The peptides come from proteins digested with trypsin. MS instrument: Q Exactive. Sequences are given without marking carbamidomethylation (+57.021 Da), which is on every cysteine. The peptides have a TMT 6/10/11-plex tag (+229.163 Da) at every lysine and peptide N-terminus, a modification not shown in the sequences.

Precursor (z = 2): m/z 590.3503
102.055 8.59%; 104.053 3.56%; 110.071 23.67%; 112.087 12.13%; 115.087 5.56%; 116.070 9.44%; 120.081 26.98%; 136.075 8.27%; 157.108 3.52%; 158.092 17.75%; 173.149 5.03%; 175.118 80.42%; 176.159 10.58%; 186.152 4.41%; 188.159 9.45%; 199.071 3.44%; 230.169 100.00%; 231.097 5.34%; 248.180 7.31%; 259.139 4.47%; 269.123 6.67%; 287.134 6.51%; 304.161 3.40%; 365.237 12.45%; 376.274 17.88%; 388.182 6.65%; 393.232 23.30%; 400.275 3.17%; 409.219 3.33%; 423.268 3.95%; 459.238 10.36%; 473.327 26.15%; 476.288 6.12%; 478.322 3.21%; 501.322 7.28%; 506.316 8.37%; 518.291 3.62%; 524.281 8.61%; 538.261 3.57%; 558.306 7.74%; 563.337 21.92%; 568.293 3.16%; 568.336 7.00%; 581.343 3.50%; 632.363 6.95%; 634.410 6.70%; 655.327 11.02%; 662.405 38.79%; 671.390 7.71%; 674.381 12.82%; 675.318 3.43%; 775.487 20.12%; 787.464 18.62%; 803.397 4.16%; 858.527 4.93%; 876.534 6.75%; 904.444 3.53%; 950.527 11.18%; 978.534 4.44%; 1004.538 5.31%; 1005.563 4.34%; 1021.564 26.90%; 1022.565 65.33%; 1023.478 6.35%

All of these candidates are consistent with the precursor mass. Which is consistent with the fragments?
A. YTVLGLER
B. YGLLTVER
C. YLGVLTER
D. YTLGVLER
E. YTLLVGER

Option C, YLGVLTER. The number of matched b and y ions is 6 for A, 7 for B, 11 for C, 6 for D and 6 for E.

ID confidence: 0.99
Peak labels: 175.118 (y1); 304.161 (y2); 518.291 (y4); 674.381 (y6); 787.464 (y7); 393.232 (b1); 506.316 (b2); 563.337 (b3); 662.405 (b4); 775.487 (b5); 876.534 (b6); 157.108 (y1-18); 158.092 (y1-17); 287.134 (y2-17); 388.182 (y3-17); 858.527 (b6-18); 365.237 (a1); 478.322 (a2); 634.410 (a4); 581.343 (precursor-18^2); 102.055 (immonium E); 112.087 (immonium R-17); 136.075 (immonium Y); 230.169 (cleaved tag)